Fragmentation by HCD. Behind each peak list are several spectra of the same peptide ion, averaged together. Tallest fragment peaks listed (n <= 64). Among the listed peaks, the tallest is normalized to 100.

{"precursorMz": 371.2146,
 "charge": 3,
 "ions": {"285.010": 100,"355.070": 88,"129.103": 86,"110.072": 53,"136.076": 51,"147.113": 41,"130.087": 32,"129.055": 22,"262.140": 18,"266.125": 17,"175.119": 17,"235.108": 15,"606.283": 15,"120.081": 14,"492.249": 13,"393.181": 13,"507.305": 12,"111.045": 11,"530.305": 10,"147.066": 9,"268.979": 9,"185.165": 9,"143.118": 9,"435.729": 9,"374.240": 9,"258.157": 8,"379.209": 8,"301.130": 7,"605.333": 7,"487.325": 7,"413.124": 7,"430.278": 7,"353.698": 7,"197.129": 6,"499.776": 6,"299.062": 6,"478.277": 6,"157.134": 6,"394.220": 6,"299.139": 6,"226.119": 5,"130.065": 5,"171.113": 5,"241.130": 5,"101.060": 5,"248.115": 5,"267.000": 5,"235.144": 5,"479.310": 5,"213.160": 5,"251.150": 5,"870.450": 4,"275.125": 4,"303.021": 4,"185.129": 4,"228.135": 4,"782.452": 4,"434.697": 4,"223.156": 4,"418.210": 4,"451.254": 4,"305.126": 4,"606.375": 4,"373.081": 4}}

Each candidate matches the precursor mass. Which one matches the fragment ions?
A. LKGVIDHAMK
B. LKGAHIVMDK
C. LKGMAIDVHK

It is B, LKGAHIVMDK.

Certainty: near certain
Ion assignments: 147.113 -> y1; 262.140 -> y2; 393.181 -> y3; 492.249 -> y4; 605.333 -> y5; 870.450 -> y8; 435.729 -> y8++; 499.776 -> y9++; 507.305 -> b5; 129.103 -> y1-H2O; 130.087 -> y1-NH3; 479.310 -> a5; 266.125 -> int(GAH); 379.209 -> int(GAHI); 394.220 -> int(KGAH); 110.072 -> Imm-H